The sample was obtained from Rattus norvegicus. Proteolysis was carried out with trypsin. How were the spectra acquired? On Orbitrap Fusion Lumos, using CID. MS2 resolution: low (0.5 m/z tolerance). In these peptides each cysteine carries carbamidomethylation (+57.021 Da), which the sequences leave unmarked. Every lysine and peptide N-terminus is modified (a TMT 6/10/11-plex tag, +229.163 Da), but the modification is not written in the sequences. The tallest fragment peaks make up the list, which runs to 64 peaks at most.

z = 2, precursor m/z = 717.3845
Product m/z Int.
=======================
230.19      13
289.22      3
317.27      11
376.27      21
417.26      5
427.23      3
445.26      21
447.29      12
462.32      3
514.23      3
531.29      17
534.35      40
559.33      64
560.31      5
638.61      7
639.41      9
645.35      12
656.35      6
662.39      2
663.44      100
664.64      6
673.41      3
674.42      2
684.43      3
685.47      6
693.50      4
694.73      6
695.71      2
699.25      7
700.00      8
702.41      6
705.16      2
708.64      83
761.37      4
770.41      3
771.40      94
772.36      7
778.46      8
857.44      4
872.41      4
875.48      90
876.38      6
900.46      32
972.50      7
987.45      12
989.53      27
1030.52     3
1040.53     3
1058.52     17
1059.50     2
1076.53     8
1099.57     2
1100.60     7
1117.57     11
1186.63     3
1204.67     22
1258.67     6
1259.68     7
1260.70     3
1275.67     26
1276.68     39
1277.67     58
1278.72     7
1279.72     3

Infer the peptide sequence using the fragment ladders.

Given a precursor m/z of 717.3845 and a charge of 2+, the neutral mass equals 1432.754 Da.

y ions in order from the C-terminus, measured from water plus a proton (19.018):
y1 376.27: +357.25 = K(+229.16)
y2 447.29: +71.02 = A
y3 534.35: +87.06 = S
y4 663.44: +129.09 = E
y5 778.46: +115.02 = D
y6 875.48: +97.02 = P
y7 989.53: +114.05 = N
y8 1117.57: +128.04 = Q
Last y ion to MH+: 316.19 = S with the terminal +229.16

b ions: N-terminus first, starting mass one proton (1.007):
b1 317.27: +316.26 = S with the terminal +229.16
b2 445.26: +127.99 = Q
b3 559.33: +114.07 = N
b4 656.35: +97.02 = P
b5 771.40: +115.05 = D
b6 900.46: +129.06 = E
b7 987.45: +86.99 = S
b8 1058.52: +71.07 = A
Remaining mass between the last b ion and MH+ - H2O: 357.23 = K(+229.16)

The match is SQNPDESAK (calculated mass 1432.756 Da).

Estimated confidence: almost certain, 99%
Peak assignments:
m/z 663.44: y4
m/z 771.40: b5
m/z 875.48: y6
m/z 708.64: parent-H2O^2
m/z 559.33: b3
m/z 534.35: y3
m/z 900.46: b6
m/z 989.53: y7
m/z 445.26: b2
m/z 376.27: y1
m/z 1058.52: b8
m/z 531.29: a3
m/z 447.29: y2
m/z 645.35: y4-H2O
m/z 987.45: b7
m/z 1117.57: y8
m/z 317.27: b1
m/z 639.41: b4-NH3
m/z 778.46: y5
m/z 1100.60: y8-NH3
m/z 972.50: y7-NH3
m/z 772.36: b5 M+1
m/z 656.35: b4
m/z 876.38: y6 M+1
m/z 417.26: a2
m/z 560.31: b3 M+1
m/z 872.41: a6
m/z 857.44: y6-H2O
m/z 761.37: y5-NH3
m/z 1040.53: b8-H2O
m/z 427.23: b2-H2O
m/z 289.22: a1
m/z 1030.52: a8
m/z 1059.50: b8 M+1
m/z 1099.57: y8-H2O